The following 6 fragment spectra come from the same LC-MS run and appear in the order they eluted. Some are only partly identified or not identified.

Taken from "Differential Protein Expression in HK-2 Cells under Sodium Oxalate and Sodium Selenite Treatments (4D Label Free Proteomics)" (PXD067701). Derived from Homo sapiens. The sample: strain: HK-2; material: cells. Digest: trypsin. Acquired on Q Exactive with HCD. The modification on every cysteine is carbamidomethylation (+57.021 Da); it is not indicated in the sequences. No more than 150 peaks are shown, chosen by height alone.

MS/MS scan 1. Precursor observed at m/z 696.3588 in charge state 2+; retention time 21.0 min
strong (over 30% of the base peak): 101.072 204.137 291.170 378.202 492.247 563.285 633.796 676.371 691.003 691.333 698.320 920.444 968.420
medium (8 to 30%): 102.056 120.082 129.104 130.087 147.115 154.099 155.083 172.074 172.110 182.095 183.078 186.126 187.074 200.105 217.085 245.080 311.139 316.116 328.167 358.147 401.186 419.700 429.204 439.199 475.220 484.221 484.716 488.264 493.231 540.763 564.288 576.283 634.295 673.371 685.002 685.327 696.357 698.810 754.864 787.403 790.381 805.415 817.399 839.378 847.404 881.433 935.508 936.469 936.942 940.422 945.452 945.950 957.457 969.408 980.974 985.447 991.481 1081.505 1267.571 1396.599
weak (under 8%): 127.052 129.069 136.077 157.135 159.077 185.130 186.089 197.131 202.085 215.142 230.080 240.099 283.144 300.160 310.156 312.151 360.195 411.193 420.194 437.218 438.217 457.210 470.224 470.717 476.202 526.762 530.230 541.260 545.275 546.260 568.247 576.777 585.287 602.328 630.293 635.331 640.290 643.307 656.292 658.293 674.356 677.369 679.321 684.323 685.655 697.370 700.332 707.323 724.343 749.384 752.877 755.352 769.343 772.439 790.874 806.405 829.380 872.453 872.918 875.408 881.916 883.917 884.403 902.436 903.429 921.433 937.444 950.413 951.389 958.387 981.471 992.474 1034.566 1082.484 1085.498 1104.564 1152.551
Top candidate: DNQVYVATASPAR
Posterior probability: 55%
Could also be: anything else 45%
Observed mass: 1390.703 Da
Peak annotations: 602.33 y6, 673.37 y7, 772.44 y8, 935.51 y9, 1034.57 y10, 230.08 b2, 457.21 b4, 790.38 b7, 439.20 b4-H2O, 945.45 b9-NH3, 202.09 a2, 696.36 p++, 101.07 imm. Q, 136.08 imm. Y

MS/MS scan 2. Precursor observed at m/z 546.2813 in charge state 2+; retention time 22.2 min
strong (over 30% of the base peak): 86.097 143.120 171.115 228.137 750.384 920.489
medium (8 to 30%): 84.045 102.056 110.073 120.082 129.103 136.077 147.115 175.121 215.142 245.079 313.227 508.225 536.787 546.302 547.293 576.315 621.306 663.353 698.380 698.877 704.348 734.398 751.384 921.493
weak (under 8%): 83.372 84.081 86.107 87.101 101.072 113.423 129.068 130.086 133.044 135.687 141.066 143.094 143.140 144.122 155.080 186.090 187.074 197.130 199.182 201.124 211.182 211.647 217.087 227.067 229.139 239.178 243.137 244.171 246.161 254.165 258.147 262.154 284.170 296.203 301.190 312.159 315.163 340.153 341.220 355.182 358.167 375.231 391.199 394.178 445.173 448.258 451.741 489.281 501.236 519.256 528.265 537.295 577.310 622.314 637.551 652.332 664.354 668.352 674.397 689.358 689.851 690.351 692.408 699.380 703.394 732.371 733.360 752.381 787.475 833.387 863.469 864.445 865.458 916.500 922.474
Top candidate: EDIIINCSK
Posterior probability: 75%
Could also be: anything else 25%
Observed mass: 1090.548 Da
Peak annotations: 147.12 y1, 394.18 y3, 508.23 y4, 621.31 y5, 734.40 y6, 245.08 b2, 358.17 b3, 698.38 b6, 129.10 y1-H2O, 130.09 y1-NH3, 227.07 b2-H2O, 340.15 b3-H2O, 102.06 a1, 217.09 a2, 341.22 int. IIN, 84.05 imm. E-H2O, 84.08 imm. K-NH3, 86.10 imm. L/I, 133.04 imm. C(cam), 87.10 imm. L/I M+1, 622.31 y5 M+1, 699.38 b6 M+1

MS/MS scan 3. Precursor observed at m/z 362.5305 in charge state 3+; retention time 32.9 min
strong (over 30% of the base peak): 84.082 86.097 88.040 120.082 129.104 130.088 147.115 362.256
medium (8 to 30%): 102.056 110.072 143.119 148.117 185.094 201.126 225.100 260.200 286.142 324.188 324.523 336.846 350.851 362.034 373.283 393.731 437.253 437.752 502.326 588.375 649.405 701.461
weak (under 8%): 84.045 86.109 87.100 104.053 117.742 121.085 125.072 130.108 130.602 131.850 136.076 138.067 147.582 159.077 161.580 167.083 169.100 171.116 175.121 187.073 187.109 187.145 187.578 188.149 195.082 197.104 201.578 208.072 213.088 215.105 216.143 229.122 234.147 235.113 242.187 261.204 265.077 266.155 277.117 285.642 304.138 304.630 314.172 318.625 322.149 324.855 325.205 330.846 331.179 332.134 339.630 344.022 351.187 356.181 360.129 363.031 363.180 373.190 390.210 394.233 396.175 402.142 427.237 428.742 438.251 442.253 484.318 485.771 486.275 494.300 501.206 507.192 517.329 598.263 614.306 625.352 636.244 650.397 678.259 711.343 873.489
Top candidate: DPSHFELLK
Posterior probability: 99%
Could also be: nothing close
Bond coverage: 8 of 8
Species: Homo sapiens
Observed mass: 1084.570 Da
Termini: one end was not made by the enzyme
Stretches of unproven order: none
Peak annotations: 147.12 y1, 260.20 y2, 130.60 y2++, 373.28 y3, 187.15 y3++, 502.33 y4, 649.41 y5, 325.21 y5++, 393.73 y6++, 873.49 y7, 437.25 y7++, 485.77 y8++, 324.19 y8+++, 213.09 b2, 129.10 y1-H2O, 130.09 y1-NH3, 242.19 y2-H2O, 484.32 y4-H2O, 428.74 y7-NH3++, 88.04 a1, 185.09 a2, 197.10 int. SH-CO, 225.10 int. SH, 598.26 int. PSHFE, 84.05 imm. E-H2O, 84.08 imm. K-NH3, 86.10 imm. L/I, 102.06 imm. E, 110.07 imm. H, 120.08 imm. F, 87.10 imm. L/I M+1, 121.09 imm. F M+1, 130.11 y1-H2O M+1, 148.12 y1 M+1, 261.20 y2 M+1, 324.52 y8+++ M+1, 324.86 y8+++ M+2, 394.23 y6++ M+1, 437.75 y7++ M+1, 438.25 y7++ M+2, 486.28 y8++ M+1

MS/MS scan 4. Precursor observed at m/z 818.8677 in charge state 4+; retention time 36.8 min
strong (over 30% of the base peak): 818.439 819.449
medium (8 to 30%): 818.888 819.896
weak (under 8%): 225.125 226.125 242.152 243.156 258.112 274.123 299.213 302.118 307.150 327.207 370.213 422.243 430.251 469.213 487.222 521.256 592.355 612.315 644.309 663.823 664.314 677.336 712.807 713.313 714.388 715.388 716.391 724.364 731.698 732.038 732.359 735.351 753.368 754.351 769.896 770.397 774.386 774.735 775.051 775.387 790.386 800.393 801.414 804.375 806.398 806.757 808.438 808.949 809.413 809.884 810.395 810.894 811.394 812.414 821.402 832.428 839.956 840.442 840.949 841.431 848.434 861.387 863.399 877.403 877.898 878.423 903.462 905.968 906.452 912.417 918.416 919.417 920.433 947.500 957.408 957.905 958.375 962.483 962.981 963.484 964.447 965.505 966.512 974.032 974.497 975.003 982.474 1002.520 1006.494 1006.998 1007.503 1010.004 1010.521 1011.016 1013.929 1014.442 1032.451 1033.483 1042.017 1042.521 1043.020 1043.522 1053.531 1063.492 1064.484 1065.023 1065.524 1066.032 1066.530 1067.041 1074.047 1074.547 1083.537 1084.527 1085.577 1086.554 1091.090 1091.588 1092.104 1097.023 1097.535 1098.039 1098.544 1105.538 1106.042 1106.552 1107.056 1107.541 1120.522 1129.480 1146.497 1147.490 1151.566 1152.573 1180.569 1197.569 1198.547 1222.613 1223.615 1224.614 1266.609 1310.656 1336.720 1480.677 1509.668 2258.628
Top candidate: DWSDEPLKECHINECLVNNGGCSHICK picked at isotope +1
Posterior probability: 60%
Could also be: anything else 40%
Observed mass: 3271.442 Da (M+1 peak)
Peak annotations: 307.15 y2, 861.39 y7, 1032.45 y9, 1146.50 y10, 302.12 b2, 957.41 b15++, 1063.49 b17++, 274.12 a2, 957.91 b15++ M+1

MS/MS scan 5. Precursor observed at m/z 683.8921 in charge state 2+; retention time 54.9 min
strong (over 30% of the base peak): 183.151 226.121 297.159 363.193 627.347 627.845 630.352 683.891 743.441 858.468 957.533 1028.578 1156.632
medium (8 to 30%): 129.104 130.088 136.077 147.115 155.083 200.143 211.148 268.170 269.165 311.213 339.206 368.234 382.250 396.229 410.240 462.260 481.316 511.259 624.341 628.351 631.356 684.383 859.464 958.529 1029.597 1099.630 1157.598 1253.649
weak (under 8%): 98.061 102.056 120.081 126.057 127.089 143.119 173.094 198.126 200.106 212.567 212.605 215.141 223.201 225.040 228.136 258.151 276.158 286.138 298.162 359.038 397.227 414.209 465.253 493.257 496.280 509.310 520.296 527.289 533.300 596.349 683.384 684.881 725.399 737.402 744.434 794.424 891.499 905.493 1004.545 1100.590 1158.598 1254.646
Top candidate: LPGAAVDLPAVSEK
Posterior probability: 99%
Could also be: nothing close
Bond coverage: 13 of 13
Species: Homo sapiens
Observed mass: 1365.770 Da
Termini: one end was not made by the enzyme
Stretches of unproven order: none
Peak annotations: 147.12 y1, 276.16 y2, 363.19 y3, 462.26 y4, 533.30 y5, 630.35 y6, 743.44 y7, 858.47 y8, 957.53 y9, 1028.58 y10, 1099.63 y11, 1156.63 y12, 627.35 y13++, 211.15 b2, 268.17 b3, 339.21 b4, 410.24 b5, 509.31 b6, 624.34 b7, 129.10 y1-H2O, 130.09 y1-NH3, 258.15 y2-H2O, 183.15 a2, 311.21 a4, 382.25 a5, 481.32 a6, 596.35 a7, 683.89 p++, 127.09 int. PG-CO, 155.08 int. PG, 200.11 int. GAA, 226.12 int. PGA, 297.16 int. PGAA, 396.23 int. PGAAV, 511.26 int. PGAAVD, 102.06 imm. E, 298.16 int. PGAA M+1, 627.85 y13++ M+1, 628.35 y13++ M+2, 631.36 y6 M+1, 859.46 y8 M+1, 958.53 y9 M+1

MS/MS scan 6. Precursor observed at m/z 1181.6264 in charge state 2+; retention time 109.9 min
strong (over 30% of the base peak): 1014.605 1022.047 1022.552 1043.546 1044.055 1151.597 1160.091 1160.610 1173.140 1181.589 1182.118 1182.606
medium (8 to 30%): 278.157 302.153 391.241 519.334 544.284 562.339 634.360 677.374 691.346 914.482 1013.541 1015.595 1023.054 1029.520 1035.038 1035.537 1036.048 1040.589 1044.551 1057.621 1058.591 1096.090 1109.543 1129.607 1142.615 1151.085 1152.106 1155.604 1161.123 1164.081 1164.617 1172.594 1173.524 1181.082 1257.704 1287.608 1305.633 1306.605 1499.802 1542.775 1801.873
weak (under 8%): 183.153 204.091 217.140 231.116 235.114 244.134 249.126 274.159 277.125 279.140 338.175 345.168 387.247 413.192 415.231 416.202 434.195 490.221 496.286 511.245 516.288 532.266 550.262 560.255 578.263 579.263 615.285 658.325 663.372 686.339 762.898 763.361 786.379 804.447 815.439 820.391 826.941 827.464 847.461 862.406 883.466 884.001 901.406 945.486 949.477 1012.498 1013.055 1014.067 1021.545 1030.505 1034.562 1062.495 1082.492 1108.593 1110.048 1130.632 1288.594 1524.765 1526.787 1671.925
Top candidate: EFPGFLENQKDPLAVDK(carb)IMK
Posterior probability: 40%
Could also be: anything else 60%
Observed mass: 2361.238 Da
Peak annotations: 278.16 y2, 391.24 y3, 562.34 y4, 677.37 y5, 847.46 y7, 1057.62 y9, 1043.55 y18++, 578.26 b5, 691.35 b6, 820.39 b7, 1062.50 b9, 1305.63 b11, 1040.59 y9-NH3, 1155.60 y10-NH3, 1034.56 y18-H2O++, 1035.04 y18-NH3++, 1108.59 y19-NH3++, 413.19 b4-H2O, 560.26 b5-H2O, 1287.61 b11-H2O, 1288.59 b11-NH3, 249.13 a2, 1172.59 p-H2O++, 302.15 int. FPG, 658.33 int. PGFLEN, 1035.54 y18-NH3++ M+1, 1036.05 y18-NH3++ M+2, 1044.06 y18++ M+1, 1044.55 y18++ M+2